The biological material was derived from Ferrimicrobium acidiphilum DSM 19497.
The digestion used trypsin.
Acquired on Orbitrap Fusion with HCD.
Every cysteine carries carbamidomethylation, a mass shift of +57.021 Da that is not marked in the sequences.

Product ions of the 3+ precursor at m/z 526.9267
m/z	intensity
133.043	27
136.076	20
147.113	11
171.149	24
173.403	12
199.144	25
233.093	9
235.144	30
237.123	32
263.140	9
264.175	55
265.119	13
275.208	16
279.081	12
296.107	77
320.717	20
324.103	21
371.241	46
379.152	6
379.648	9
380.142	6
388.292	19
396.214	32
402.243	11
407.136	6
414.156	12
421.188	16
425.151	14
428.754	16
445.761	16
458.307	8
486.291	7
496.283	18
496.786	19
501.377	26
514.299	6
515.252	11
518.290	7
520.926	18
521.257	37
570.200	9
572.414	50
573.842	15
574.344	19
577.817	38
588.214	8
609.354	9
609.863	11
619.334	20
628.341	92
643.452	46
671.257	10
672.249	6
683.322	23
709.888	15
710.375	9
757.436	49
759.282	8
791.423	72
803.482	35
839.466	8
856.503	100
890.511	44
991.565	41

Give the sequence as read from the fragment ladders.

With a charge of 3+, the precursor at m/z 526.9267 amounts to 1577.758 Da as a neutral molecule.

From the C-terminus, the y series, with water plus one proton (19.018) as its origin:
y1 147.113: +128.095 = K
y2 275.208: +128.095 = K
y3 388.292: +113.084 = L/I
y4 501.377: +113.085 = L/I
y5 572.414: +71.037 = A
y6 643.452: +71.038 = A
y7 803.482: +160.030 = C(+57.02)
y8 890.511: +87.029 = S
y9 991.565: +101.054 = T
Gap between the last y ion and the whole peptide (MH+): 587.20 = a gap that this step does not resolve

The b series is read from the N-terminus and starts from a proton (1.007):
b2 324.103: +323.096 = a gap (could be C(+57.02) + Y, in either order)
b3 425.151: +101.048 = T
b4 588.214: +163.063 = Y

These steps get as far as [323.096]TYTSCAALLKK, leaving the gaps open. L stands for leucine or isoleucine, which have the same mass.

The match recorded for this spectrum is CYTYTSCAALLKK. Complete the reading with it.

C[Carbamidomethyl]Y accounts for the 323.096 gap (calc. 323.094).
Total: 1577.758 Da calculated, 1577.758 Da from the precursor.

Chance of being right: 99%
Peak labels: 133.04 a(1), 136.08 imm. Y, 147.11 y(1), 237.12 int YT-CO, 265.12 int YT, 275.21 y(2), 296.11 a(2), 324.10 b(2), 388.29 y(3), 402.24 y(7) 2+, 407.14 b(3)-H2O, 425.15 b(3), 445.76 y(8) 2+, 496.28 y(9) 2+, 496.79 y(9) 2+ iso1, 501.38 y(4), 520.93 precursor-H2O 3+, 521.26 precursor-NH3 3+, 570.20 b(4)-H2O, 572.41 y(5), 577.82 y(10) 2+, 588.21 b(4), 619.33 y(11)-H2O 2+, 628.34 y(11) 2+, 643.45 y(6), 671.26 b(5)-H2O, 803.48 y(7), 890.51 y(8), 991.57 y(9)